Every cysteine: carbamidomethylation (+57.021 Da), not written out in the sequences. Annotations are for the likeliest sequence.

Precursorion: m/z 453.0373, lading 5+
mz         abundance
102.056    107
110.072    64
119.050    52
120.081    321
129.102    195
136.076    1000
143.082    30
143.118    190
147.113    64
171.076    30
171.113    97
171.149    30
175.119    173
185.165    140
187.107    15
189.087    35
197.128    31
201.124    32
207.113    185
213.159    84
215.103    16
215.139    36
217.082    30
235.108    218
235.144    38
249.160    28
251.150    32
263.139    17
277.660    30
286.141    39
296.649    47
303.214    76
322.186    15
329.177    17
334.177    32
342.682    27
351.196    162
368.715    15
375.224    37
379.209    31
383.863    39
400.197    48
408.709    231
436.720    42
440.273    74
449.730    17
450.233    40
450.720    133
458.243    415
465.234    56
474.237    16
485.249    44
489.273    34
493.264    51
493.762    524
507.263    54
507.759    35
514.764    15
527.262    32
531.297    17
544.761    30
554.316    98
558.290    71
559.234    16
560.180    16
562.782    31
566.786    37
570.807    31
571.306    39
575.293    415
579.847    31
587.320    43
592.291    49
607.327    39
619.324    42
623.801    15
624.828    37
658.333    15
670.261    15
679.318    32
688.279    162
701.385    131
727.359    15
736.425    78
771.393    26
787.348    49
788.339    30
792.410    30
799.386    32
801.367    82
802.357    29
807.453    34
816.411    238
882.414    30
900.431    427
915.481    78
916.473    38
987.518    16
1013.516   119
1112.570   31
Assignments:
y1 +R: 175.119
y2 +K: 303.214
y3 +H: 440.273
y4 +N: 554.316
y4^2+: 277.660
y5 +F: 701.385
y5^2+: 351.196
y6 +D: 816.411
y6^2+: 408.709
y7 +V: 915.481
y7^2+: 458.243
y8^2+ +A: 493.762
y9^2+ +Y: 575.293
y9^3+: 383.863
y10^2+ +V: 624.828
b2 +IV: 213.159
b7: 771.393
b8 +E: 900.431
b8^2+: 450.720
b9 +I: 1013.516
b9^2+: 507.263
y5-NH3^2+: 342.682
y6-NH3: 799.386
y6-NH3^2+: 400.197
y7-NH3^2+: 449.730
y8-NH3^2+: 485.249
y9-NH3^2+: 566.786
b8-H2O: 882.414
a2: 185.165
AV-CO internal: 143.118
AV internal: 171.113
VD-CO internal: 187.107
YA-CO internal: 207.113
VD internal: 215.103
YA internal: 235.108
VY-CO internal: 235.144
VY internal: 263.139
AVD internal: 286.141
VYA internal: 334.177
imm E: 102.056
imm H: 110.072
imm F: 120.081
imm Y: 136.076
Plausible peptides:
1. IVKDGEEEIVYAVDFNHKR	0.99
Mods: none; Error: +0.6 ppm; Intensity explained: 74%; Bonds covered: 13 of 18; Protein: Cleavage and polyadenylation specificity factor subunit 2 (CPSF2, Q9P2I0); Location: 162-180; Order not fixed by the main ion series: I1-V2, K3-E7

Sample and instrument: The material is from Homo sapiens. Proteolysis was carried out with trypsin. The peptide ions were fragmented by HCD.